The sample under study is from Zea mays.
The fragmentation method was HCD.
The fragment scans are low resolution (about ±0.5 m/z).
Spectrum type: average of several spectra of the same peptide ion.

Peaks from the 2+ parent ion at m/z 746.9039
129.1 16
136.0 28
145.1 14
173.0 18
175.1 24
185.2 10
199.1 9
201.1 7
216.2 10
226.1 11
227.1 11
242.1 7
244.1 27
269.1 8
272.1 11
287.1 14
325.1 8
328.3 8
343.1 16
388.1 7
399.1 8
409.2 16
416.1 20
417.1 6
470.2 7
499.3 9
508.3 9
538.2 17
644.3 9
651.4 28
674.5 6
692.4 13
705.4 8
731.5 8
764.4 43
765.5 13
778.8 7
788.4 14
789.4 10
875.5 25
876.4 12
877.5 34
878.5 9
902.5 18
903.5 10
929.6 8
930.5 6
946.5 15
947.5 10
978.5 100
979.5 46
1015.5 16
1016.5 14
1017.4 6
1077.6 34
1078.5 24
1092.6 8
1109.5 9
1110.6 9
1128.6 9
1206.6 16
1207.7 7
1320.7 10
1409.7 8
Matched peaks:
| m/z | ion |
|---|---|
| 136.0 | imm Y |
| 145.1 | a2 |
| 173.0 | b2 |
| 175.1 | y1 |
| 269.1 | b3-H2O |
| 287.1 | b3 |
| 388.1 | a4 |
| 399.1 | b4-NH3 |
| 409.2 | y3 |
| 416.1 | b4 |
| 417.1 | b4 M+1 |
| 538.2 | y4 |
| 651.4 | y5 |
| 764.4 | y6 |
| 765.5 | y6 M+1 |
| 877.5 | y7 |
| 878.5 | y7 M+1 |
| 978.5 | y8 |
| 979.5 | y8 M+1 |
| 1077.6 | y9 |
| 1078.5 | y9 M+1 |
| 1206.6 | y10 |
| 1207.7 | y10 M+1 |
| 1320.7 | y11 |
Candidate: TANEVTILIEAYR, 99%
PTMs: none; Share of listed intensity explained: 55%; Order not fixed by the main ion series: T1-A2, A11-Y12